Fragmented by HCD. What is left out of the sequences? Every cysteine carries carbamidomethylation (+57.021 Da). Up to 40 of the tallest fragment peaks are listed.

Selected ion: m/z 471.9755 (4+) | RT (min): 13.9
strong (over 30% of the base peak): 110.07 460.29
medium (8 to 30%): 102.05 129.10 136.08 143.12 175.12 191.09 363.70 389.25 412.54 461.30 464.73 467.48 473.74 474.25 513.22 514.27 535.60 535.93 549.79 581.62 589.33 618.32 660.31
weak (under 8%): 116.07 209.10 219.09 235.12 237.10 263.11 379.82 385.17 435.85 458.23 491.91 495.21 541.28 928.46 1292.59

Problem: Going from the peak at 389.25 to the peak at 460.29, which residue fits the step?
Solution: Measured gap 71.04 versus residue mass 71.04: a match to alanine (A).

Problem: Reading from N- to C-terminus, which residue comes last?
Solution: Arginine, R.

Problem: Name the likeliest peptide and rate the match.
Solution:
  [Acetyl]-THMTHHAVSDHEATLR | 0.99

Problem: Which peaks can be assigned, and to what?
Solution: Imm-E at 102.05, Imm-H at 110.07, a1 at 116.07, y1 at 175.12, internal HA at 209.10, b6(3+) at 263.11, y6(2+) at 363.70, b6-18(2+) at 385.17, y3 at 389.25, y11(3+) at 412.54, y12(3+) at 458.23, y4 at 460.29, y8(2+) at 464.73, parent-18(4+) at 467.48, y13(3+) at 491.91, b4-18 at 495.21, b4 at 513.22, y9(2+) at 514.27, y14(3+) at 535.60, y14(3+)+i at 535.93, y10-17(2+) at 541.28, y10(2+) at 549.79, y5 at 589.33, y11(2+) at 618.32, y8 at 928.46

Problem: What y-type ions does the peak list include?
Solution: y1, y3, y4, y5, y6, y8, y9, y10, y11, y12, y13 and y14.

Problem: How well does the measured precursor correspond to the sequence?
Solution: The deviation from the calculated m/z of 471.9747 is +1.7 ppm.

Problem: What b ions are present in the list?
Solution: b4 and b6.